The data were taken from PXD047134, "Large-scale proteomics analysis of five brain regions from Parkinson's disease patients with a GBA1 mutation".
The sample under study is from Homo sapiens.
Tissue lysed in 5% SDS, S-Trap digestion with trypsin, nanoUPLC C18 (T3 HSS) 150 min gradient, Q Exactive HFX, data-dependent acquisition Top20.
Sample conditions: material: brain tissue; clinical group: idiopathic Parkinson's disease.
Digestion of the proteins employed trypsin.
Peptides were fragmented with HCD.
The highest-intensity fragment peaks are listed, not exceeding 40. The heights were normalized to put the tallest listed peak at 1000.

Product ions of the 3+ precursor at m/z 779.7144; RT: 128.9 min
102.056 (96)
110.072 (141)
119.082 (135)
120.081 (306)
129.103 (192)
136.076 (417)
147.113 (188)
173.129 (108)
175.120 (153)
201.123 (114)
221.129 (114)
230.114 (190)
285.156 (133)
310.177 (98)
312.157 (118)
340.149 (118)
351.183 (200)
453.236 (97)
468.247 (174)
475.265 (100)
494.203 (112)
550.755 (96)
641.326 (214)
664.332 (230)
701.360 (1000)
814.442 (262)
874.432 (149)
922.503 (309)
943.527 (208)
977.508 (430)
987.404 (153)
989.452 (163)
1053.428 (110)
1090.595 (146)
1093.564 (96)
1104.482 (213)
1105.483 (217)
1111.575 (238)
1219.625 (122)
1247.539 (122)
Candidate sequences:
* QNSATESAESIEIYIPEAQTR - 90%
Modified residues: none
Calculated monoisotopic mass: 2336.1132 Da
Share of listed intensity explained: 41%
Backbone bonds with an ion: 7 of 20
Protein match: Disks large-associated protein 1 (DLGAP1, O14490)
Position in protein: 956-976
Neutral mass: 2336.121 Da
Assigned peaks: [(701.360, "y6"), (977.508, "y8"), (136.076, "Y immonium"), (814.442, "y7"), (351.183, "y6++"), (175.120, "y1"), (987.404, "b10-H2O"), (1090.595, "y9"), (1219.625, "y10"), (1247.539, "b12"), (475.265, "y4"), (102.056, "E immonium")]